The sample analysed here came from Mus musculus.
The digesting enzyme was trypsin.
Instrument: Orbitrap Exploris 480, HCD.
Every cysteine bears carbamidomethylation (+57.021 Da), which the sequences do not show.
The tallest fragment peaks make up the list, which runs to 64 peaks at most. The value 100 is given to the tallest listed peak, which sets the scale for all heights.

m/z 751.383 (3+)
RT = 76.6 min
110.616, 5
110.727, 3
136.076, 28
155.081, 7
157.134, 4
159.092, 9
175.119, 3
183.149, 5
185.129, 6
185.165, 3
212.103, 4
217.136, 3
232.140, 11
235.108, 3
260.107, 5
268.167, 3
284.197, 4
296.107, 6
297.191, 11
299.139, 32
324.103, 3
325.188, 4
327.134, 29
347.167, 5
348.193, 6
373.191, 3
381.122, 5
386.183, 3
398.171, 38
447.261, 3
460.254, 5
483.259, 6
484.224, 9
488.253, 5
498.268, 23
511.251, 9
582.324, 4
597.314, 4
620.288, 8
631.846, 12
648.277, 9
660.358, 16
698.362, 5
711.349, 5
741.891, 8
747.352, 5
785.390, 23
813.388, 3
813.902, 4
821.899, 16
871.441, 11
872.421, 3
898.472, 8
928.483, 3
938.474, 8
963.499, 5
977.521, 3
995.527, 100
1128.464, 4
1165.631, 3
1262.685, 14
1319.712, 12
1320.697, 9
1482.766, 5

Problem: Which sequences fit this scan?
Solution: {"YYALVCYGPGLPISTLHDGR": 0.90}

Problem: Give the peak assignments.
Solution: {"y9": 995.527, "b3": 398.171, "a2": 299.139, "b2": 327.134, "Imm-Y": 136.076, "y7": 785.390, "y9(2+)": 498.268, "y13(2+)": 660.358, "y15(2+)": 821.899, "y12": 1262.685, "y12(2+)": 631.846, "y13": 1319.712, "y16(2+)": 871.441, "y2": 232.140, "b4": 511.251, "y4": 484.224, "y14(2+)": 741.891, "y8": 898.472, "int(GP)": 155.081, "int(CY-CO)": 296.107, "int(YAL)": 348.193, "int(AL)": 185.129, "a4": 483.259, "y18(2+)": 963.499, "int(VC)": 260.107, "int(CYG)": 381.122, "y6": 698.362, "y14": 1482.766, "y3": 347.167, "int(GPG)": 212.103, "int(GPGL)": 325.188, "y5": 597.314, "int(ALV)": 284.197, "int(AL-CO)": 157.134, "int(CY)": 324.103, "y11": 1165.631, "y9-H2O": 977.521, "int(YALV)": 447.261, "int(PGL)": 268.167, "int(YA)": 235.108, "int(LVC)": 373.191, "y1": 175.119, "y15-NH3(2+)": 813.388}
Looks chimeric with: THFPLDVQWNDLDYM(ox)DAR [z=3] - b3 386.183, b6 711.349, b8 938.474, y9 1128.464